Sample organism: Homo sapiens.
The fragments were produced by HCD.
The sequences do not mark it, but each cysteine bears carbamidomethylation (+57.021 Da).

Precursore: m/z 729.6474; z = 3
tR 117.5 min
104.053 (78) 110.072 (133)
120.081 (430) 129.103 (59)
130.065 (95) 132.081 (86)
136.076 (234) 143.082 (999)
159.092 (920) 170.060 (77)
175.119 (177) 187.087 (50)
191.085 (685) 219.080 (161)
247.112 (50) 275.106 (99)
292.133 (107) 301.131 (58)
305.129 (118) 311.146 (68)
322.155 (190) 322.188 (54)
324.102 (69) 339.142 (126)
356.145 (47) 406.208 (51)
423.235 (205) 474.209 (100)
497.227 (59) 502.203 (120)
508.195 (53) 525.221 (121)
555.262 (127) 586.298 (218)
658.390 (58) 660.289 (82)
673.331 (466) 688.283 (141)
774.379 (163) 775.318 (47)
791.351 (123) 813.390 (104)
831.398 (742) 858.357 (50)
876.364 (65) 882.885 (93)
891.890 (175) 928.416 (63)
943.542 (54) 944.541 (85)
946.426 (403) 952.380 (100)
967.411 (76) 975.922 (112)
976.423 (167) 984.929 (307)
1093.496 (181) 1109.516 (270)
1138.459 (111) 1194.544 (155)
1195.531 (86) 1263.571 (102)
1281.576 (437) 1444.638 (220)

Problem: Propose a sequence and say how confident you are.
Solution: {"SMWGGSHYSTFDGTSYTFR": "near certain"}

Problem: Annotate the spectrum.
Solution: imm. M (104.053), imm. H (110.072), imm. F (120.081), imm. Y (136.076), imm. W (159.092), y1 (175.119), a2 (191.085), b2 (219.080), int. HY (301.131), y2 (322.188), int. GGSH (339.142), y3-NH3 (406.208), y3 (423.235), y4 (586.298), y5 (673.331), y6 (774.379), y13 2+ (791.351), y7-H2O (813.390), y7 (831.398), y16-H2O 2+ (882.885), y16 2+ (891.890), y8-H2O (928.416), y8 (946.426), y17-H2O 2+ (975.922), y17-NH3 2+ (976.423), y17 2+ (984.929), y9 (1093.496), y10 (1194.544), y11-H2O (1263.571), y11 (1281.576), y12 (1444.638)

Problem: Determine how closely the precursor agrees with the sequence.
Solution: Calc. m/z 729.6461, error +1.8 ppm.